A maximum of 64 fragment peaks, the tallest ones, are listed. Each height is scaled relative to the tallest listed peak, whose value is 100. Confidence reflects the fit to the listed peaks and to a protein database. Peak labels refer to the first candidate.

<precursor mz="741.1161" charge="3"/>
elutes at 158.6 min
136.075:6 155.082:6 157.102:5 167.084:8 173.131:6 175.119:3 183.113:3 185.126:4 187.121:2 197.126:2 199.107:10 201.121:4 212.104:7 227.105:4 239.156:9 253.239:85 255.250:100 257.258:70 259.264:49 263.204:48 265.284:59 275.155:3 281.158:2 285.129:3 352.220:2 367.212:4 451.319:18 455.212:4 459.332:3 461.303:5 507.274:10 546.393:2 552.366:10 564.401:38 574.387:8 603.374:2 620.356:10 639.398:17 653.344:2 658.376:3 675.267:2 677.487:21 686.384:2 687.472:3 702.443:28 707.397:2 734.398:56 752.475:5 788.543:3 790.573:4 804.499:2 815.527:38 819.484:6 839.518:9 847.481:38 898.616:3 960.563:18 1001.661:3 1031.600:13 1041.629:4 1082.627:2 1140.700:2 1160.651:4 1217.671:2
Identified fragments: y1 (451.319), y2 (552.366), y3 (639.398), y4 (752.475), y5 (839.518), b2 (461.303), b3 (574.387), b4 (702.443), b5 (815.527), b7 (1041.629), b8 (1140.700), a3 (546.393)
Rank 1: [+304.2071]-VGIQLPEVELSISTK[+304.2071] 0.99
Formula: C88[13C]14H175N19[15N]4O30 | Monoisotopic mass: 2220.3226 Da | Error: +1.7 ppm | Explained intensity: 16% | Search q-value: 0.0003 | Neutral mass: 2220.326 Da

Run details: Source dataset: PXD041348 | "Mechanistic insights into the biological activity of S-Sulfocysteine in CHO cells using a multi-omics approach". Sample: Cricetulus griseus. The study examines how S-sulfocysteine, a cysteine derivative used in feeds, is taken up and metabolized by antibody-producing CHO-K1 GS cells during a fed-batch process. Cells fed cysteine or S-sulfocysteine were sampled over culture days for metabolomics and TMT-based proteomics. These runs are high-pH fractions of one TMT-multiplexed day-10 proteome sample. The sample was digested using trypsin. Instrument = timsTOF Pro.